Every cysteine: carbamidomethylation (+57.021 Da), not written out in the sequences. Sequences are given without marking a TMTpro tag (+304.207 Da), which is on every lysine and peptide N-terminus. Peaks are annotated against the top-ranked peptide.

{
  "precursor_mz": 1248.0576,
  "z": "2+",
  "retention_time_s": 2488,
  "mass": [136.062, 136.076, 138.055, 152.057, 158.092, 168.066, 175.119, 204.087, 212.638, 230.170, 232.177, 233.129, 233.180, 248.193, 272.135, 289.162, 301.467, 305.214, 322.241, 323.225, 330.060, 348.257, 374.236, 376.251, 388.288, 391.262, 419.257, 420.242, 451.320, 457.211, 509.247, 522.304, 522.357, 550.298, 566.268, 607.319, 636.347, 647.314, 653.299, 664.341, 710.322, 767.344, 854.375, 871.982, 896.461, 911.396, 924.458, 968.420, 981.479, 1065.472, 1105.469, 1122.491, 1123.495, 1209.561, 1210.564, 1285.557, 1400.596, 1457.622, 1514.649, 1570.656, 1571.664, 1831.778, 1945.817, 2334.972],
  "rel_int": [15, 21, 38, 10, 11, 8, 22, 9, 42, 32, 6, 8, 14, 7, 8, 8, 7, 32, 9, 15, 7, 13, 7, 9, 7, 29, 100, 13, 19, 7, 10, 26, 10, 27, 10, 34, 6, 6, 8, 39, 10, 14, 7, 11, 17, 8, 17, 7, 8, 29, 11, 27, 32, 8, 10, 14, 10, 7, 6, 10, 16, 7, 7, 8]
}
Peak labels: 175.119: y1 | 289.162: y3 | 509.247: y5 | 566.268: y6 | 653.299: y7 | 710.322: y8 | 767.344: y9 | 854.375: y10 | 911.396: y11 | 968.420: y12 | 1065.472: y13 | 1122.491: y14 | 1285.557: y15 | 1400.596: y16 | 1831.778: y21 | 1945.817: y23 | 419.257: b1 | 550.298: b2 | 607.319: b3 | 664.341: b4 | 924.458: b6 | 981.479: b7 | 158.092: y1-NH3 | 272.135: y3-NH3 | 1105.469: y14-NH3 | 647.314: b4-NH3 | 391.262: a1 | 522.304: a2 | 636.347: a4 | 896.461: a6 | 136.076: immonium Y | 305.214: intact tag | 1123.495: y14 iso1
Hits:
  NMGGPYGGGN(deam)YGPGGSGGSGGYGGR (highly likely)
Mods: deamidation on N10 | Calculated monoisotopic mass: 2494.0892 Da | Matched intensity: 62% | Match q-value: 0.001 | Order not fixed by the main ion series: P5-Y6, G21-Y22

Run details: Sample species: Mus musculus. Conditions of this sample: run type: fraction series; material: leukemia cells from xenograft; health: CRLF2-rearranged Ph-like B-cell acute lymphoblastic leukemia; treatment: ruxolitinib in vivo; extract: TiO2 phosphopeptide enrichment; mixed channels: ruxolitinib 0, 3, 7, 28, 56 days in two xenograft models; fraction: 19. The proteins underwent trypsin digestion. Peptides were fragmented with HCD and the spectra were recorded on Q Exactive HF.